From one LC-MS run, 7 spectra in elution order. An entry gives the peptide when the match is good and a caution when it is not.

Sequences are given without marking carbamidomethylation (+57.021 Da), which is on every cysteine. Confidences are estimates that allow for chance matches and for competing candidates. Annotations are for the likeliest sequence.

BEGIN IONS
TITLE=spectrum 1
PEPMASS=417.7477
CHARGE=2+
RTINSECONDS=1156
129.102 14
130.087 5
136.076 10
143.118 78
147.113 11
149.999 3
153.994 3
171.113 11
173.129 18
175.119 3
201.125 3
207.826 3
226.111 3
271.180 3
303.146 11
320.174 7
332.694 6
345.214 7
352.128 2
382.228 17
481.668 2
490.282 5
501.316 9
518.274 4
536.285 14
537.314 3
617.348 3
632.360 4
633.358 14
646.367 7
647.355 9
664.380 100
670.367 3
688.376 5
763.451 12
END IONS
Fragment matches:
147.113,y(1)+ +K
345.214,y(3)+ +PT
501.316,y(4)+ +R
664.380,y(5)+ +Y
332.694,y(5)++
763.451,y(6)+ +V
382.228,y(6)++
171.113,b(2)+ +AV
490.282,b(4)+ +YR
688.376,b(6)+ +PT
129.102,y(1)-H2O+
130.087,y(1)-NH3+
646.367,y(5)-H2O+
647.355,y(5)-NH3+
670.367,b(6)-H2O+
143.118,a(2)+
320.174,internal-YR
518.274,internal-YRPT
136.076,imm(Y)
Ranked matches:
#1 AVYRPTK: 80%

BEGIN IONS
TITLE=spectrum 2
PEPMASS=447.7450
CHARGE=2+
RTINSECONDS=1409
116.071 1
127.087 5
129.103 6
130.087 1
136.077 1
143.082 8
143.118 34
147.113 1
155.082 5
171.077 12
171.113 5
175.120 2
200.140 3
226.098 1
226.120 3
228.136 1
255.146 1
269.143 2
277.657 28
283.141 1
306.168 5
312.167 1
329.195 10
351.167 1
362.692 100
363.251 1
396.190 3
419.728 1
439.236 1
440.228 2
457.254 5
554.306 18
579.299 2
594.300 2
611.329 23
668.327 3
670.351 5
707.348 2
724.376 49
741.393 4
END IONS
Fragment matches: none
Ranked matches: no peptide assigned

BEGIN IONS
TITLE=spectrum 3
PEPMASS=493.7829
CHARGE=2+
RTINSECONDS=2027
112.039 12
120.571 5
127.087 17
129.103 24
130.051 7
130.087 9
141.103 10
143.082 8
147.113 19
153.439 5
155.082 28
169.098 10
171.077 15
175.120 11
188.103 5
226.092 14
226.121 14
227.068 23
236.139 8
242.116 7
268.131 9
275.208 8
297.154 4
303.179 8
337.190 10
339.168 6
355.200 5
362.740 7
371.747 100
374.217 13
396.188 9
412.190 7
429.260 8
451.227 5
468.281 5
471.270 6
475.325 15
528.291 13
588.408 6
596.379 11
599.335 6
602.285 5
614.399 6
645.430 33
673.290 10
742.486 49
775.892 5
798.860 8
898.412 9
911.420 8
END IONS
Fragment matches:
147.113,y(1)+ +K
275.208,y(2)+ +K
475.325,y(4)+ +SL
588.408,y(5)+ +L
645.430,y(6)+ +G
742.486,y(7)+ +P
371.747,y(7)++
429.260,y(8)++ +D
130.051,b(1)+ +[Acetyl]-S
129.103,y(1)-H2O+
130.087,y(1)-NH3+
362.740,y(7)-H2O++
227.068,b(2)-H2O+
127.087,internal-PG-CO
155.082,internal-PG
355.200,internal-PGLS
468.281,internal-PGLSL
596.379,internal-PGLSLK
Ranked matches:
#1 [Acetyl]-SDPGLSLKK: 99%
Chemical formula: C43H75N11O15; Calculated mass: 985.5444 Da; Mass error: +6.9 ppm; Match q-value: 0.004; Order not fixed by the main ion series: S6-L7

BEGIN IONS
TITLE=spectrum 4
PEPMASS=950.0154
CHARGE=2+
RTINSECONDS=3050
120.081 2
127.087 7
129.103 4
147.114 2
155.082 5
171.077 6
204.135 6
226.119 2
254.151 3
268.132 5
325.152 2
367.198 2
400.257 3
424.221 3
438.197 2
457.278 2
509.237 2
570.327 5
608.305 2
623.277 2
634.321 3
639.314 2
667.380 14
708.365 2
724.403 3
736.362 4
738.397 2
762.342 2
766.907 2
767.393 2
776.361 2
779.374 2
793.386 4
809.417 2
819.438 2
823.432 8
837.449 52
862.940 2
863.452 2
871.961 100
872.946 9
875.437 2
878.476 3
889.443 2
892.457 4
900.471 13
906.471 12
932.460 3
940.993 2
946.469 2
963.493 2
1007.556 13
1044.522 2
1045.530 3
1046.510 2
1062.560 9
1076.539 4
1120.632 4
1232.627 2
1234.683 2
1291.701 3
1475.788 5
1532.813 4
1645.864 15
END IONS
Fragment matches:
1234.683,y(12)+
1291.701,y(13)+ +G
155.082,b(2)+ +GP
608.305,b(6)+
736.362,b(8)+ +GA
906.471,b(10)+ +AV
819.438,b(17)++
862.940,b(18)++ +S
889.443,b(10)-NH3+
127.087,a(2)+
708.365,a(8)+
878.476,a(10)+
940.993,p-H2O++
120.081,imm(F)
Ranked matches:
#1 GPLPDQGAAVAAFKQSVSR: 50%

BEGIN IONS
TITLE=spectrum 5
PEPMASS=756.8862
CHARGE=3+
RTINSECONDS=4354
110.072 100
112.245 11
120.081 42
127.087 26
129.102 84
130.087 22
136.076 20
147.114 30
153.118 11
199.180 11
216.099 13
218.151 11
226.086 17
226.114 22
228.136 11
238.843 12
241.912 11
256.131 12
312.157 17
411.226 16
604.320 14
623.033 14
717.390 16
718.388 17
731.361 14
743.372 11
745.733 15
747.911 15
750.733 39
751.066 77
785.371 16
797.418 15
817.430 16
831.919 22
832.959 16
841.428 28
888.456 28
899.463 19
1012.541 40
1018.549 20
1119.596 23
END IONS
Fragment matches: none
Ranked matches: no reliable match

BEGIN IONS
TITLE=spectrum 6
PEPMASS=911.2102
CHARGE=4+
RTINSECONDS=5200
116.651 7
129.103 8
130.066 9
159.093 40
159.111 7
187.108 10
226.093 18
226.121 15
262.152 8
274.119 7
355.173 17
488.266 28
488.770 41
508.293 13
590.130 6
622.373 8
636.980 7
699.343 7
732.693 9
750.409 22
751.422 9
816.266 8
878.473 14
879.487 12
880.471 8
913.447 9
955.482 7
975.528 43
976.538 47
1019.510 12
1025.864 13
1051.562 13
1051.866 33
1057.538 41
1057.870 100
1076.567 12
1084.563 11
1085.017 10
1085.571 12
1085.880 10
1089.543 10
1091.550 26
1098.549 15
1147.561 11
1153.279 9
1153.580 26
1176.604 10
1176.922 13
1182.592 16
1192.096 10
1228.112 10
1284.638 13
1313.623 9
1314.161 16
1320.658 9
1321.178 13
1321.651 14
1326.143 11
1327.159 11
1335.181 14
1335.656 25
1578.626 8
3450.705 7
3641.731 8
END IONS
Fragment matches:
262.152,y(2)+ +SR
508.293,y(4)+ +FV
750.409,y(6)+ +EL
878.473,y(7)+ +Q
975.528,y(8)+ +P
488.266,y(8)++
1076.567,y(9)+ +T
187.108,b(2)+ +VS
1335.181,y(23)-H2O++
1335.656,y(23)-NH3++
355.173,b(3)-H2O+
3450.705,b(31)-NH3+
159.111,a(2)+
159.093,imm(W)
976.538,y(8)+ 13C
Ranked matches:
#1 VSWTPPAESVDRYRIEYYPAAGGTPQELFVSR: 60%

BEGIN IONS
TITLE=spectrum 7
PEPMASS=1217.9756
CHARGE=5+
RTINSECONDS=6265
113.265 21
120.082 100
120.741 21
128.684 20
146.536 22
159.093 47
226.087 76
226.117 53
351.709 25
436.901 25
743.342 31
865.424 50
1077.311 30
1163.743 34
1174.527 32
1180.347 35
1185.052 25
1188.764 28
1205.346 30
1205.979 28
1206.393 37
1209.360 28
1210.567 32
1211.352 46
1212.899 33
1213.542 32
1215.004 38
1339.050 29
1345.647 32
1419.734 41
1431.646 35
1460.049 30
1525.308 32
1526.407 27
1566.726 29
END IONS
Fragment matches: none
Ranked matches: no confident match

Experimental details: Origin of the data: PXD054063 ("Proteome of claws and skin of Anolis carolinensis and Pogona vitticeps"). Species listed for the study: Anolis carolinensis and Pogona vitticeps. Tissue lysed in urea/thiourea/CHAPSO/DTT at 70 °C, homogenized, reduced, alkylated, SP3 bead cleanup, trypsin/LysC digestion, SPE; nano-LC Ultimate 3000 with Orbitrap Exploris 480 and FAIMS. The protein sample was treated with trypsin for digestion. The measurements used Orbitrap Exploris 480 as the mass spectrometer and HCD for fragmentation.